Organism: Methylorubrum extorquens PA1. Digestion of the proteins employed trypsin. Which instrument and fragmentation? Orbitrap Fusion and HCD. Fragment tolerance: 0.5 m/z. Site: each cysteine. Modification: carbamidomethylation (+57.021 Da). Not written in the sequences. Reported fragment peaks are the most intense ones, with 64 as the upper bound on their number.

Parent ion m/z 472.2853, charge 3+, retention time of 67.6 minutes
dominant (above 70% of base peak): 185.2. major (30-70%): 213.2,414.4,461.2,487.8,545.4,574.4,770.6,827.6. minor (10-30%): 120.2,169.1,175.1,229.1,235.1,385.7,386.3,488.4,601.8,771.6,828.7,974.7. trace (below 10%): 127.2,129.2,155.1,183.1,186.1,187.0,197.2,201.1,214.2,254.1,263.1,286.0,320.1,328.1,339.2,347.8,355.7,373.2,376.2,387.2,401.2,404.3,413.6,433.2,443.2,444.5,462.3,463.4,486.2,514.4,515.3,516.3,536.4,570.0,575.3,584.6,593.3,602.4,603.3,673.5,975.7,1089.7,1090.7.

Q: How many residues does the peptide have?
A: 13 residues.

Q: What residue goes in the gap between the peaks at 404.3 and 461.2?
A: The residue matching the gap of 56.9 is glycine (G), residue mass 57.0.

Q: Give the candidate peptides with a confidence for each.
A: LVIDFGPVIGTKR [very strong]

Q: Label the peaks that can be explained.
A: y1 175.1 | y3 404.3 | y4 461.2 | y5 574.4 | y6 673.5 | y7 770.6 | y7²⁺ 385.7 | y8 827.6 | y8²⁺ 414.4 | y9 974.7 | y9²⁺ 487.8 | y10 1089.7 | y10²⁺ 545.4 | y11²⁺ 601.8 | b2 213.2 | y4-H2O 443.2 | a2 185.2 | imm(F) 120.2 | y4 isotope 462.3 | y5 isotope 575.3 | y7 isotope 771.6 | y8 isotope 828.7 | y9 isotope 975.7 | y10 isotope 1090.7